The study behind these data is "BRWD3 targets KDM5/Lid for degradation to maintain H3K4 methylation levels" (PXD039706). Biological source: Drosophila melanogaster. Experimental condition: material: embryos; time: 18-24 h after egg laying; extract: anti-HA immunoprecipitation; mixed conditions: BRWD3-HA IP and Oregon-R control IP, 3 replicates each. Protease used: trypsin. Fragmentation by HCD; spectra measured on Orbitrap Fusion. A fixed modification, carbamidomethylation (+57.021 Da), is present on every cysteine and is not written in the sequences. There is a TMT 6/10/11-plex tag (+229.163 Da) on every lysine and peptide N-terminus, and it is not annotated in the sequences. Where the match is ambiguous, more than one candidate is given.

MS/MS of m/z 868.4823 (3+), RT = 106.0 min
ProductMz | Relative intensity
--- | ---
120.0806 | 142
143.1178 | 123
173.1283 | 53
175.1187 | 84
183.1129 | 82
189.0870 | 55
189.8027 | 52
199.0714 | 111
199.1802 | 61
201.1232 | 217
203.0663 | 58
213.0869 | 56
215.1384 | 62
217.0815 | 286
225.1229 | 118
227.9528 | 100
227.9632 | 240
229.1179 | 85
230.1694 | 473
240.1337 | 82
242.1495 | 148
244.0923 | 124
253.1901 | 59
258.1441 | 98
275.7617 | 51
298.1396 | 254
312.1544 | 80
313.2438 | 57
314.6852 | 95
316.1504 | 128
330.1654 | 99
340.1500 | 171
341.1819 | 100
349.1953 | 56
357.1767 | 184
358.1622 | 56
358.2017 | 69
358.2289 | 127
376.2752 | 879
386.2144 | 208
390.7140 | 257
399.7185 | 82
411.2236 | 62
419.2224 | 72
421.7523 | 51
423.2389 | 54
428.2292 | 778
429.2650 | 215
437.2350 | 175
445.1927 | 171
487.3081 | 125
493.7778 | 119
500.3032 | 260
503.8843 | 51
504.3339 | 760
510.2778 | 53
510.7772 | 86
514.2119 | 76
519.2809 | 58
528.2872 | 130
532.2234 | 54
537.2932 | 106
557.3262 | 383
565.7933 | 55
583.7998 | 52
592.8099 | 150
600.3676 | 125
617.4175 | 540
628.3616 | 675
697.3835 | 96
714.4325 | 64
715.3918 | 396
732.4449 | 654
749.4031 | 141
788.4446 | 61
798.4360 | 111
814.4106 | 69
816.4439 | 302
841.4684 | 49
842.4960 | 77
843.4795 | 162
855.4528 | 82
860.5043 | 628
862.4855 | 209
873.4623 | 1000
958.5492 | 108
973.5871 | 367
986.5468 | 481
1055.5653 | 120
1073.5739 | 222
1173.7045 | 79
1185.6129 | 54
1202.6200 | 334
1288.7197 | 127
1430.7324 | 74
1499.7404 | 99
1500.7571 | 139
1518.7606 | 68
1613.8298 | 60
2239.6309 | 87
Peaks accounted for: 873.4623 b8, 376.2752 y1, 504.3339 y2, 628.3616 b5, 732.4449 y4, 860.5043 y5, 617.4175 y3, 986.5468 b9, 230.1694 cleaved tag, 715.3918 b6, 557.3262 b4, 973.5871 y6, 1202.6200 b11, 816.4439 b7, 217.0815 int SE, 500.3032 b3, 298.1396 int LDS-H2O, 1073.5739 b10, 201.1232 int LS, 429.2650 b2, 862.4855 prec-H2O+++, 357.1767 int LQD, 445.1927 int SELD, 340.1500 int ELD-H2O, 843.4795 y5-NH3, 242.1495 int LQ, 749.4031 y20+++, 316.1504 int LDS, 1288.7197 y9, 358.2289 b1, 600.3676 a5, 487.3081 y2-NH3, 244.0923 int QD, 1055.5653 b10-H2O, 798.4360 b7-H2O, 199.0714 int SE-H2O, 958.5492 a9, 1499.7404 b14-H2O, 330.1654 int LSE, 258.1441 int GLS, 697.3835 b6-H2O, 229.1179 int LD, 240.1337 int GLS-H2O, 855.4528 b8-H2O, 183.1129 int LS-H2O, 312.1544 int LSE-H2O, 1173.7045 y8, 842.4960 y5-H2O, 1430.7324 b13, 714.4325 y4-H2O, 788.4446 a7, 1613.8298 b15-NH3, 203.0663 int DS, 358.1622 int ELD, 189.0870 int ST, 173.1283 int LS-CO, 421.7523 y5-H2O++
Peptide: QAAGASTGLSELDSLLQDLQK, almost certain
Calculated mass: 2602.4220 Da
Matched intensity: 74%